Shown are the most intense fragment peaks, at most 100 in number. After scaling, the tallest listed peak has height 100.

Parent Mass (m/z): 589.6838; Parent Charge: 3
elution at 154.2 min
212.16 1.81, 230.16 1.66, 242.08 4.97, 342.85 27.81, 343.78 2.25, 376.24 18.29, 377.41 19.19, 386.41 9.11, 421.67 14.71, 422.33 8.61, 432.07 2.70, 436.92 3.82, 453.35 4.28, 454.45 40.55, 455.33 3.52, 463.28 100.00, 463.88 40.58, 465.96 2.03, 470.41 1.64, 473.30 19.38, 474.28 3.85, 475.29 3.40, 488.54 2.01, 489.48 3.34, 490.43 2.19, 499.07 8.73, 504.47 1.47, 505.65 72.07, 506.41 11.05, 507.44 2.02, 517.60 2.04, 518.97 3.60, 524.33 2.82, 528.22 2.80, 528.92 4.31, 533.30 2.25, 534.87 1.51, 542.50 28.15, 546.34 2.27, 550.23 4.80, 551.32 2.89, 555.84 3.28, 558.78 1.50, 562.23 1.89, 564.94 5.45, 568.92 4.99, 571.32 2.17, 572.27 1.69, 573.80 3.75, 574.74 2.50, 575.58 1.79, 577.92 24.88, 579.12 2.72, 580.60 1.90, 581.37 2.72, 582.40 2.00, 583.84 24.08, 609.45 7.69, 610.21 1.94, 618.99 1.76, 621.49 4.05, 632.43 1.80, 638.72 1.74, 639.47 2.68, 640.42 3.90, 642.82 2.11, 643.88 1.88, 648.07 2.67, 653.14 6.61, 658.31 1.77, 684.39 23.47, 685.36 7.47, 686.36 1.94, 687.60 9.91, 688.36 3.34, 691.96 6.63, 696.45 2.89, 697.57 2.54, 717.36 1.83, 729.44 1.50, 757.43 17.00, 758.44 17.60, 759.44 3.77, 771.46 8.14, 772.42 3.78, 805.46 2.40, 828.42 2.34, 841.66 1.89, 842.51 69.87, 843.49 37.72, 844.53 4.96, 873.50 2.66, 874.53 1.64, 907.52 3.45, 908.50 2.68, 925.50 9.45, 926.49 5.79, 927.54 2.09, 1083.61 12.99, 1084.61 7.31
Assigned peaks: y1 at 376.24; y2 at 473.30; y4 at 684.39; y4++ at 342.85; y6 at 828.42; y7 at 925.50; y7++ at 463.28; b3 at 571.32; b6 at 842.51; b6++ at 421.67; b9 at 1083.61; b9++ at 542.50; y7-H2O at 907.52; y7-H2O++ at 454.45; b12-H2O++ at 687.60; y5++ or b5++ at 386.41; b8++ or y8++ at 499.07; y5 or b5 at 771.46; precursor-H2O+++ at 583.84; y2 iso1 at 474.28; y4 iso1 at 685.36; b6 iso1 at 843.49; y7 iso1 at 926.49; b9 iso1 at 1084.61
Putative peptide: (tmt)-DIISLAPGSPNPK(tmt)
Match confidence: very high, 99%
Modifications: a TMT 6/10/11-plex tag on the N-terminus and a TMT 6/10/11-plex tag on K13; Share of listed intensity explained: 55%; Backbone bonds with an ion: 6 of 12; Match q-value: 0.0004; Protein match: Kynurenine/alpha-aminoadipate aminotransferase, mitochondrial (Aadat, Q64602); Position in protein: 32-44; Observed mass: 1766.030 Da; Order not fixed by the main ion series: D1-I3, S4-A6, G8-S9, P10-N11

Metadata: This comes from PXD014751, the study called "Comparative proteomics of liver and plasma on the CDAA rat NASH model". The sample is from Rattus norvegicus. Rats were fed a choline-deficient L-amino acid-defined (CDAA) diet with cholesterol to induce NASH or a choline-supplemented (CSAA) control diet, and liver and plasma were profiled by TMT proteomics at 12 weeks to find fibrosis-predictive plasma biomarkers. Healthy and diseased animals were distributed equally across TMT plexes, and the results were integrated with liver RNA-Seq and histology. The sample was digested using trypsin. Instrument and fragmentation method: Orbitrap Fusion Lumos, CID. The fragment scans are low resolution (about ±0.5 m/z).